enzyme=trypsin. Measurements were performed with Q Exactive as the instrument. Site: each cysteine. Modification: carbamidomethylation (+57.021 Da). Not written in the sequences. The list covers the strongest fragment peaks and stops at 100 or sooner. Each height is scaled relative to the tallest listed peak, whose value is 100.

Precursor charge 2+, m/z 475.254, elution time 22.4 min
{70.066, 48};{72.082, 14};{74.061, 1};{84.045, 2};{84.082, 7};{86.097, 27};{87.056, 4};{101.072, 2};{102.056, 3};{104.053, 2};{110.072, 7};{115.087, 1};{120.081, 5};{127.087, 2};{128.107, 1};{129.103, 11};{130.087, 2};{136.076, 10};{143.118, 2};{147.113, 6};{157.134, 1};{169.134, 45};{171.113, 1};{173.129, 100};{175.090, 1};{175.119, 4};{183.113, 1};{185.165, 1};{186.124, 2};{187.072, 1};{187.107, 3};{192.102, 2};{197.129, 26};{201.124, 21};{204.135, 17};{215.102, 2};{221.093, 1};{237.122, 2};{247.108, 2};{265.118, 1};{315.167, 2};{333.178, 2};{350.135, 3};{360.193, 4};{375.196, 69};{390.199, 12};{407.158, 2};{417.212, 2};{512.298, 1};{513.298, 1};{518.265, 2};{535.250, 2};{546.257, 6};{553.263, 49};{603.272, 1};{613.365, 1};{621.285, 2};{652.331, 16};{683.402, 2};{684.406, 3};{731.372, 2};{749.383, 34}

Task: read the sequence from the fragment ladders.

The precursor sits at m/z 475.254 with charge 2+, so the neutral mass is 948.493 Da.

Starting from water plus a proton (19.018), the y series reads from the C-terminus:
y1 147.113: +128.095 = K
y2 204.135: +57.022 = G
y3 333.178: +129.043 = E
y4 390.199: +57.021 = G
y5 553.263: +163.064 = Y
y6 652.331: +99.068 = V
y7 749.383: +97.052 = P
The gap from the last y ion to the whole peptide (MH+) is 200.12, which corresponds to perhaps L/I + S, or T + V (order unknown)

These singly charged ions give only part of the sequence: [gap 200.12]PVYGEGK.

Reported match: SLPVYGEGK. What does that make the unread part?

SL accounts for the 200.12 gap (calc. 200.116).
Peptide mass: 948.492 Da (calculated).

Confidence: 99%
Peak identities: 173.129 = a2, 375.196 = y7^2, 553.263 = y5, 70.066 = immonium P, 169.134 = int PV-CO, 749.383 = y7, 86.097 = immonium L/I, 197.129 = int PV, 201.124 = b2, 204.135 = y2, 652.331 = y6, 72.082 = immonium V, 390.199 = y4, 129.103 = y1-H2O, 136.076 = immonium Y, 84.082 = immonium K-NH3, 147.113 = y1, 546.257 = int PVYGE, 360.193 = int PVY, 350.135 = int YGE, 102.056 = immonium E, 187.107 = y2-NH3, 84.045 = immonium E-H2O, 130.087 = y1-NH3, 333.178 = y3, 186.124 = y2-H2O, 535.250 = y5-H2O, 315.167 = y3-H2O, 731.372 = y7-H2O, 417.212 = int PVYG, 407.158 = int YGEG, 221.093 = int YG, 187.072 = int GE, 183.113 = b2-H2O, 603.272 = int PVYGEG